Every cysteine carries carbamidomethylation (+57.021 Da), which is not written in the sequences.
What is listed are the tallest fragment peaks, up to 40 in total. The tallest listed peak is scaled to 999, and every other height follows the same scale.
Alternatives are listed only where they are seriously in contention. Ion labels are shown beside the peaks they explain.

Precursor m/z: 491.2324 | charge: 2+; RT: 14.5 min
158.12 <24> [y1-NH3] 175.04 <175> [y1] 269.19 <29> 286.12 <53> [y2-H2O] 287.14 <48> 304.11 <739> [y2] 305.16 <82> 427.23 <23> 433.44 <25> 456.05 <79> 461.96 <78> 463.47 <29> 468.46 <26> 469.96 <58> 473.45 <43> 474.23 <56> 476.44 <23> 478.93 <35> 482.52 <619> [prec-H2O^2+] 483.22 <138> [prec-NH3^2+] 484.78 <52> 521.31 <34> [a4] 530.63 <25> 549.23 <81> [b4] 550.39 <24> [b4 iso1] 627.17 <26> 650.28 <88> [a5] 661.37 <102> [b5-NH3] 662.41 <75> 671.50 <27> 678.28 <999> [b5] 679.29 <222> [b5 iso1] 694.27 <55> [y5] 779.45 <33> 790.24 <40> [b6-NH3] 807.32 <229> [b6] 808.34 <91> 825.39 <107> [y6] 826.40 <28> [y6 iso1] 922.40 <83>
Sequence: RMNFEER (prob. 0.99)
Modified residues: none
Molecular formula: C40H64N14O13S
Precursor error: +0.5 ppm
Explained intensity: 78%
Cleavages seen: 5 of 6
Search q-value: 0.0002
Protein match: Uncharacterized protein (NWMN_0969, A0A0H3KFQ4)
Organism: Staphylococcus aureus
Measured neutral mass: 980.450 Da

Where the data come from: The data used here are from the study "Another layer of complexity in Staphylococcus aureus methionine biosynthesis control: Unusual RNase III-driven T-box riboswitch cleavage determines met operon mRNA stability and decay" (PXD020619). The sample was obtained from Staphylococcus aureus subsp. aureus str. Newman. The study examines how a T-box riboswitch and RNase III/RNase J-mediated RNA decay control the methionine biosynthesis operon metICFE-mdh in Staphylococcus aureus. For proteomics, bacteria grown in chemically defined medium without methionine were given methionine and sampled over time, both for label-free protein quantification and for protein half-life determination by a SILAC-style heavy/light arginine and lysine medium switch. Sample conditions: strain: Newman; material: cells; medium: chemically defined medium without methionine; treatment: methionine addition after methionine deprivation; dose: 10 mM methionine; time: 240 min after methionine addition; method: Orbitrap Elite, label-free. Proteolytic enzyme: trypsin. The method of fragmentation was CID. Expect fragment mass errors of up to 0.5 m/z.